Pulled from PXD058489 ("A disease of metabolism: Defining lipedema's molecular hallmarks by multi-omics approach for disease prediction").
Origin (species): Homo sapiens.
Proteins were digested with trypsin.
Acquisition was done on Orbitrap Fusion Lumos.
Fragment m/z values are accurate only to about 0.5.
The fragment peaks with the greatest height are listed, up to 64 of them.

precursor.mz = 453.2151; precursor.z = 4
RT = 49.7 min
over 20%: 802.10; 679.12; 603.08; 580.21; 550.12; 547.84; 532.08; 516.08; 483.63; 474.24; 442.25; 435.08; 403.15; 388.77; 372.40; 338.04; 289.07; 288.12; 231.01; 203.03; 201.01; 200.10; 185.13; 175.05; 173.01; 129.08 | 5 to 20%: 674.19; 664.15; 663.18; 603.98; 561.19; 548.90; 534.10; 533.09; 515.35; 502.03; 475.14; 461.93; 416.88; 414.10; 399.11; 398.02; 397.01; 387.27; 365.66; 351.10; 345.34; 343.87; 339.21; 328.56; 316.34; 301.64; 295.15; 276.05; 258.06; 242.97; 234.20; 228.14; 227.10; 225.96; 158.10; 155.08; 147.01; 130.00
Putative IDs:
#1 HM(ox)KHPQGDM(ox)IAEDIR	almost certain, 99%
Modifications: oxidation on M2 and oxidation on M9
Molecular formula: C74H120N24O25S2
Calculated mass: 1808.8298 Da
Error: +0.8 ppm
Backbone bonds with an ion: 9 of 14
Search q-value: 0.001
Protein match: Periplakin (PPL, O60437)
Residues: 94-108
Species: Homo sapiens
Precursor neutral mass: 1808.831 Da
Order taken from the database: H1-H4, P5-G7
Annotated peaks: y1 = 175.05; y2 = 288.12; y3 = 403.15; b7(2+) = 416.88; b8(2+) = 474.24; y4 = 532.08; b9(2+) = 547.84; b4 = 550.12; y5 = 603.08